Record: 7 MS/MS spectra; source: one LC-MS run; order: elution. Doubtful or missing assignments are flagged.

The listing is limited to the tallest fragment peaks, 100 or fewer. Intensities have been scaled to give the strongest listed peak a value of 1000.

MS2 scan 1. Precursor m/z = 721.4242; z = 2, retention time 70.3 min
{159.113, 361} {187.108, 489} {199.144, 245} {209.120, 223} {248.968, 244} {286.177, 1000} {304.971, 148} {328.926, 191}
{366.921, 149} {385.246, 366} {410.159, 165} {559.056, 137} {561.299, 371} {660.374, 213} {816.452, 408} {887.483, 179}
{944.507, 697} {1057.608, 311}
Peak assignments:
| m/z | ion |
|---|---|
| 159.11 | a2 |
| 187.11 | b2 |
| 199.14 | internal-VV |
| 286.18 | b3 |
| 385.25 | b4 |
| 561.30 | y6 |
| 660.37 | y7 |
| 816.45 | y9 |
| 887.48 | y10 |
| 944.51 | y11 |
| 1057.61 | y12 |
Suggested sequence: SVVVLGAGVVGTNAAK - very strong
Molecular formula: C63H112N18O20 | Error: +2.6 ppm | Share of listed intensity explained: 79% | Observed mass: 1440.834 Da | Termini: one end was not made by the enzyme

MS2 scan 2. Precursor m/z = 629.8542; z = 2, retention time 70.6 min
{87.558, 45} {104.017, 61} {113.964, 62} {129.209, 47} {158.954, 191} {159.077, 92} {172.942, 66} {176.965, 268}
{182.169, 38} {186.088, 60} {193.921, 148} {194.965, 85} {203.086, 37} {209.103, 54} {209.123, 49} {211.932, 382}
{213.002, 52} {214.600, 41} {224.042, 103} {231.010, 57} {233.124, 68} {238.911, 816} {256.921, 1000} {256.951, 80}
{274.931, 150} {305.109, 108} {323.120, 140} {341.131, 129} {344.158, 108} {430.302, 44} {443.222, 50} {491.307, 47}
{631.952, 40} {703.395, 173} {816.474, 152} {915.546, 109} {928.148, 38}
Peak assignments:
| m/z | ion |
|---|---|
| 159.08 | b2 |
| 344.16 | b4 |
| 430.30 | y4 |
| 443.22 | b5 |
| 703.40 | y7 |
| 816.47 | y8 |
| 915.55 | y9 |
Suggested sequence: TGGQVISADLGIK - strong
Molecular formula: C54H95N15O19 | Error: +0.8 ppm | Share of listed intensity explained: 14% | Observed mass: 1257.694 Da | Termini: one end was not made by the enzyme

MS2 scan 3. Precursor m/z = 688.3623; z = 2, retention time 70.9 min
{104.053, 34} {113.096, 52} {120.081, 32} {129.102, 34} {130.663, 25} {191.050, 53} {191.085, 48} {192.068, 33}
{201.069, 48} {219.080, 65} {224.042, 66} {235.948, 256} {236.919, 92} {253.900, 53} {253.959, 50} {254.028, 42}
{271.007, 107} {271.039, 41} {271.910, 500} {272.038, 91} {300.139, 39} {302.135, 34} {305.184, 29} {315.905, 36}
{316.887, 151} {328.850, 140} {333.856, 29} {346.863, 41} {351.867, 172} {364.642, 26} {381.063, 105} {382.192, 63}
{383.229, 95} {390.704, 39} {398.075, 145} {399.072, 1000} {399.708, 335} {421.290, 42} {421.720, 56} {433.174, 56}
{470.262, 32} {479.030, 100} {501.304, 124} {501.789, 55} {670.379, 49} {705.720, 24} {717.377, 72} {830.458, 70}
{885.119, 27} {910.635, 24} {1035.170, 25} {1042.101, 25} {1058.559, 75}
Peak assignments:
| m/z | ion |
|---|---|
| 104.05 | imm. M |
| 129.10 | y1-H2O |
| 191.09 | a2 |
| 201.07 | b2-H2O |
| 219.08 | b2 |
| 300.14 | b3-H2O |
| 305.18 | y3 |
| 433.17 | b4 |
| 501.30 | y5 |
| 717.38 | y7 |
| 830.46 | y8 |
| 1058.56 | y10 |
Suggested sequence: MSVDIITDPVTGK - strong
Molecular formula: C59H102N14O21S | Error: +2.6 ppm | Share of listed intensity explained: 14% | Observed mass: 1374.710 Da | Termini: one end was not made by the enzyme

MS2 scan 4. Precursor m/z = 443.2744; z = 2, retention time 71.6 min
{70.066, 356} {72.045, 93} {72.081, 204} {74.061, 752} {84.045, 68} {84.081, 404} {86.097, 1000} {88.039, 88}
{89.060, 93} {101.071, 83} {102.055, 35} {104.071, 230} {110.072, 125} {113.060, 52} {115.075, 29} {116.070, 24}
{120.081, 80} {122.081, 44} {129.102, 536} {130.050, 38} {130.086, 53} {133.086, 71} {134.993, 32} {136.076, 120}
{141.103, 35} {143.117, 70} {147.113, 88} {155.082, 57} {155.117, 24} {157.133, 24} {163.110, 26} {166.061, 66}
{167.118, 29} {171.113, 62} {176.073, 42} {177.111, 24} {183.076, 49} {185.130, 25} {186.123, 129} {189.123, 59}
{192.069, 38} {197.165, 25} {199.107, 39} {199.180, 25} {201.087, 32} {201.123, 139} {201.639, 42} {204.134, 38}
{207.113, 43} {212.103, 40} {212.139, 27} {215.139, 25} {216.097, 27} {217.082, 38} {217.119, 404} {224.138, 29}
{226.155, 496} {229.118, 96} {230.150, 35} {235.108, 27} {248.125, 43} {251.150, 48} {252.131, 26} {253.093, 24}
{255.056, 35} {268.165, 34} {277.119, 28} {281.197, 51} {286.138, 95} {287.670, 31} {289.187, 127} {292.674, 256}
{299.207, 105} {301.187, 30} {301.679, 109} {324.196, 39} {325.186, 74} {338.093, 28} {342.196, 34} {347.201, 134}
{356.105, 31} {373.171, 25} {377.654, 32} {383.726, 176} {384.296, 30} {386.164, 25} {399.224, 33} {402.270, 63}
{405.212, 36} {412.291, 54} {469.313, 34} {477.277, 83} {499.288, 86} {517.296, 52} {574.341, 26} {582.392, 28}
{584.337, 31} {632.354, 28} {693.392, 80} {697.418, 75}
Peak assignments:
| m/z | ion |
|---|---|
| 84.08 | imm. K-NH3 |
| 86.10 | imm. L/I |
| 88.04 | imm. D |
| 171.11 | y2-H2O |
| 186.12 | b2 |
| 189.12 | y2 |
| 226.16 | b5-H2O^2 |
| 281.20 | b3-H2O |
| 286.14 | y3-H2O |
| 299.21 | b3 |
| 384.30 | a4 |
| 399.22 | y4-H2O |
| 412.29 | b4 |
| 469.31 | b5 |
| 582.39 | b6 |
| 697.42 | b7 |
Suggested sequence: GKIIGIDLG - very strong
Molecular formula: C40H72N10O12 | Error: +1.3 ppm | Share of listed intensity explained: 29% | Observed mass: 884.534 Da | Termini: one end was not made by the enzyme

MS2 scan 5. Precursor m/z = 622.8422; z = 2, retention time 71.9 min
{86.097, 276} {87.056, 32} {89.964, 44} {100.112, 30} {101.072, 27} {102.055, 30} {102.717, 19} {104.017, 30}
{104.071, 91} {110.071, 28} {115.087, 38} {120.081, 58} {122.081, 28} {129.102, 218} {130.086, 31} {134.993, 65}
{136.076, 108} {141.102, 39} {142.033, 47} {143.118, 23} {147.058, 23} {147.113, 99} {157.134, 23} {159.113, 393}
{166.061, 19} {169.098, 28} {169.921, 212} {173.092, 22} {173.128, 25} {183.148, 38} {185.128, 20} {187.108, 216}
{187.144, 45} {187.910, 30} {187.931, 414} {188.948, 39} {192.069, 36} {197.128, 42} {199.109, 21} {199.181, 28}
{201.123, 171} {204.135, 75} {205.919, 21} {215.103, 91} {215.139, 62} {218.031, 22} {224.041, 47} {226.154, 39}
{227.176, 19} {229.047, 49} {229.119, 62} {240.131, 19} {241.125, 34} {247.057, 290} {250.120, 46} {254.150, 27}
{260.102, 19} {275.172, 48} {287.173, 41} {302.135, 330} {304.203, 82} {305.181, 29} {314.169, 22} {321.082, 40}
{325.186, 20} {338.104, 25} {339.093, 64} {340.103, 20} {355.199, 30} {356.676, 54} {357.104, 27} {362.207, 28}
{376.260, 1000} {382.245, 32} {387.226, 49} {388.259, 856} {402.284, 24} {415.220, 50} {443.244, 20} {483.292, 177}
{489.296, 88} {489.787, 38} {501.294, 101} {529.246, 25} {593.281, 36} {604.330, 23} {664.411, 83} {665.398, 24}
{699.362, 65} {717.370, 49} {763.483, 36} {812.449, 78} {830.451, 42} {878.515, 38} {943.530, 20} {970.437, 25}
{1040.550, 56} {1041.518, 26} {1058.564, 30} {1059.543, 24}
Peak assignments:
| m/z | ion |
|---|---|
| 86.10 | imm. L/I |
| 129.10 | y1-H2O |
| 130.09 | y1-NH3 |
| 147.11 | y1 |
| 159.11 | a2 |
| 169.10 | b2-H2O |
| 187.11 | b2 |
| 204.14 | y2 |
| 287.17 | y3-H2O |
| 302.14 | b3 |
| 305.18 | y3 |
| 387.23 | y4-NH3 |
| 415.22 | b4 |
| 483.29 | y5-H2O |
| 501.29 | y5 |
| 699.36 | y7-H2O |
| 717.37 | y7 |
| 812.45 | y8-H2O |
| 830.45 | y8 |
| 943.53 | y9 |
| 1040.55 | y10-H2O |
| 1058.56 | y10 |
Suggested sequence: SVDIITDPVTGK - very strong
Molecular formula: C54H93N13O20 | Error: +3.1 ppm | Share of listed intensity explained: 30% | Observed mass: 1243.670 Da | Termini: one end was not made by the enzyme

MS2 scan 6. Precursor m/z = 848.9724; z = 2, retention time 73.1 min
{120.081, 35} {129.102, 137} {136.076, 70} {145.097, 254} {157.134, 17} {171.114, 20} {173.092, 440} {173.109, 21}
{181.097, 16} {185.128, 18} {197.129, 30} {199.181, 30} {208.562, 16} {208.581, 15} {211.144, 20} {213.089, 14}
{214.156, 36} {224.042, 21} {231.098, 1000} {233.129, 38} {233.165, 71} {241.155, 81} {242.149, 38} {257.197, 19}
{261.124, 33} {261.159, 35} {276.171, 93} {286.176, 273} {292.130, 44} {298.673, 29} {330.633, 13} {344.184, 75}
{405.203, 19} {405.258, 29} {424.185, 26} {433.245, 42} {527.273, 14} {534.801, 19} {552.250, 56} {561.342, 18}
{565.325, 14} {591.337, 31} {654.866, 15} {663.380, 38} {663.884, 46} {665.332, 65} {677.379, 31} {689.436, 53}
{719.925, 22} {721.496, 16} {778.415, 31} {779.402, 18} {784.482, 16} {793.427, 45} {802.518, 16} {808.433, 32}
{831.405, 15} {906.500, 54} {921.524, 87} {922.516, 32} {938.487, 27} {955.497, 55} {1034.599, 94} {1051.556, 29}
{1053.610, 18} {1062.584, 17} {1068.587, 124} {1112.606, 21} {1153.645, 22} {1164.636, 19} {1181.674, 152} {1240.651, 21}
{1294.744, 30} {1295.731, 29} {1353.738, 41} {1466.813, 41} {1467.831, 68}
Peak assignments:
| m/z | ion |
|---|---|
| 120.08 | imm. F |
| 136.08 | imm. Y |
| 145.10 | a2 |
| 157.13 | internal-AI-CO |
| 173.09 | b2 |
| 185.13 | internal-AI |
| 211.14 | internal-IP |
| 213.09 | y2-H2O |
| 214.16 | internal-QI-CO |
| 231.10 | y2 |
| 233.13 | internal-PY-CO |
| 233.17 | internal-IF-CO |
| 242.15 | internal-QI |
| 257.20 | internal-KK |
| 261.12 | internal-PY |
| 261.16 | internal-IF |
| 276.17 | internal-FK |
| 286.18 | b3 |
| 292.13 | internal-YQ |
| 344.18 | y3 |
| 424.19 | internal-PYY |
| 433.25 | b4 |
| 561.34 | b5 |
| 665.33 | internal-PYYQI |
| 677.38 | b11^2 |
| 689.44 | b6 |
| 778.42 | internal-PYYQII |
| 1112.61 | b9 |
| 1240.65 | b10 |
| 1353.74 | b11 |
| 1466.81 | b12 |
Suggested sequence: TAIFKKPYYQIIPD - very strong
Molecular formula: C83H125N17O21 | Error: +3.9 ppm | Share of listed intensity explained: 63% | Observed mass: 1695.930 Da | Termini: one end was not made by the enzyme

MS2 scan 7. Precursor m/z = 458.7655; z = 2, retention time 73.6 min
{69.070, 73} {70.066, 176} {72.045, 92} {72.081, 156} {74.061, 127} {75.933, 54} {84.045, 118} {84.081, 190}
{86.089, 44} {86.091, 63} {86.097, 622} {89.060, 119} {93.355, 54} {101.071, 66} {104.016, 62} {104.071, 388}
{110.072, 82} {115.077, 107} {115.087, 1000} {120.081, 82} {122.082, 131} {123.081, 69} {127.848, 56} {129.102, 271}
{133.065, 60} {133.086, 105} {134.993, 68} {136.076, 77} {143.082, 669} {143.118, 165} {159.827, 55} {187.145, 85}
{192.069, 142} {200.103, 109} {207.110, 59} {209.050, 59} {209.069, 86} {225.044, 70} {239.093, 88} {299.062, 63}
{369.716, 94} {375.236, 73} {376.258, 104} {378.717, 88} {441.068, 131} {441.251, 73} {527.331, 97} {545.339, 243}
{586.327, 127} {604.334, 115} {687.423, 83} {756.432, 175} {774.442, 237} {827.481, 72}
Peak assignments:
| m/z | ion |
|---|---|
| 72.05 | y1-H2O |
| 74.06 | imm. T |
| 86.10 | imm. L/I |
| 115.09 | a2 |
| 143.08 | b2 |
| 200.10 | b3 |
| 378.72 | y8-H2O^2 |
| 586.33 | y6-H2O |
| 604.33 | y6 |
| 756.43 | y8-H2O |
| 774.44 | y8 |
| 827.48 | b9 |
Suggested sequence: AAGLSLRTGA - weak
Observed mass: 915.516 Da

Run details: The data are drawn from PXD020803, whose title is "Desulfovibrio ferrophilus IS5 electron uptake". Sampled organism(s): Desulfovibrio ferrophilus. The study looks for proteins that may take part in cathodic electron uptake by the iron-corroding sulfate reducer Desulfovibrio ferrophilus IS5. Whole-cell proteomes were profiled. Recorded for this sample: strain: IS5; material: whole cells. Proteins were cut into peptides with trypsin. Analysis was carried out on Q Exactive HF.